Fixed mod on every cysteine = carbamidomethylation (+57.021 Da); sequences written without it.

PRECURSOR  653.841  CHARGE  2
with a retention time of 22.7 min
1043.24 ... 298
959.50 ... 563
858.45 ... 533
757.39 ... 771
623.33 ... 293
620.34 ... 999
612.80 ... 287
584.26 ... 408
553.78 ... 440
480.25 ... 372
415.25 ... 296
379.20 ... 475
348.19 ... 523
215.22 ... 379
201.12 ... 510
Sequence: SLFTTHSSAK[Lactyl]R (confidence 80%); or anything else (confidence 20%)
Precursor neutral mass: 1305.667 Da
Peak labels: y5 620.34; y6 757.39; y8 959.50; y7 858.45; b3 348.19; b2 201.12; y6 2+ 379.20; y9 2+ 553.78; y8 2+ 480.25

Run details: The sample analysed here came from Homo sapiens. Sample details: strain: HepG2; material: cells; health: hepatoblastoma; genotype: SIRT1 knockout; extract: lysine lactylation peptide enrichment (pan anti-Kla). Enzyme: trypsin. Fragment spectra were generated by HCD and measured on Q Exactive HF.